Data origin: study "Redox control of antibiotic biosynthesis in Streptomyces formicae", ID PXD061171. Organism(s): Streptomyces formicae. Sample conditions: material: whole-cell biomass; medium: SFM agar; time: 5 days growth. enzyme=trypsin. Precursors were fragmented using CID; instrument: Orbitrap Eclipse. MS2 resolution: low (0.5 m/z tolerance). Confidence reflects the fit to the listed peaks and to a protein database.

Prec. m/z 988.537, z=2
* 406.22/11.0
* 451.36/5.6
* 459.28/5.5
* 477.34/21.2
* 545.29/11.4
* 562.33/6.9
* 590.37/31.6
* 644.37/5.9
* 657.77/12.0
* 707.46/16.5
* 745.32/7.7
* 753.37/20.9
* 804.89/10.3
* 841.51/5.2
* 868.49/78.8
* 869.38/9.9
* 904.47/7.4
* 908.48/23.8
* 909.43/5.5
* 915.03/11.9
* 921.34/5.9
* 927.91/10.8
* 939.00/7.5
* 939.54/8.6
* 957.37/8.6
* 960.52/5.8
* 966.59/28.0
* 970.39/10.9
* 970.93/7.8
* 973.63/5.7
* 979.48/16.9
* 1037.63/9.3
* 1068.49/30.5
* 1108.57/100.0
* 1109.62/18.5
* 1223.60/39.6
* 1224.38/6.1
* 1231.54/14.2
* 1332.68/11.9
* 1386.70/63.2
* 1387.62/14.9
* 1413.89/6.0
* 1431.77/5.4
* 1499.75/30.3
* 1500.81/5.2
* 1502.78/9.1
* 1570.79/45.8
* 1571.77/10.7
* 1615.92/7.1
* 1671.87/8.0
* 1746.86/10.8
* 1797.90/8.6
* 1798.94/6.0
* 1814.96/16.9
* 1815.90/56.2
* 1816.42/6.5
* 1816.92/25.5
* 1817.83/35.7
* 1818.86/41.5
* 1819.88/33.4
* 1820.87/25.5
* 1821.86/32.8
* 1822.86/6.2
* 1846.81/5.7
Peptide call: [TMTpro]-TALYDAEYTVALVSR
Confidence: 99%
Calculated monoisotopic mass: 1975.0587 Da; Bonds covered: 12 of 14; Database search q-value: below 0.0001; Protein's organism: Streptomyces formicae; Observed mass: 1975.059 Da
Assigned peaks: {"1108.57": "y(10)+", "868.49": "b(5)+", "1386.70": "y(12)+", "1570.79": "y(14)+", "1223.60": "y(11)+", "590.37": "b(3)+", "1068.49": "b(7)+", "1499.75": "y(13)+", "908.48": "y(8)+", "477.34": "b(2)+", "753.37": "b(4)+", "1109.62": "y(10)+ 13C", "979.48": "precursor-H2O++", "1387.62": "y(12)+ 13C", "1231.54": "b(8)+", "1332.68": "b(9)+", "545.29": "y(5)+", "406.22": "b(1)+", "1571.77": "y(14)+ 13C", "869.38": "b(5)+ 13C", "1037.63": "y(9)+", "1502.78": "b(11)+", "939.54": "b(6)+", "745.32": "y(7)+", "1615.92": "b(12)+", "562.33": "a(3)+", "644.37": "y(6)+", "921.34": "b(6)-H2O+", "909.43": "y(8)+ 13C", "459.28": "b(2)-H2O+", "1431.77": "b(10)+", "1500.81": "y(13)+ 13C"}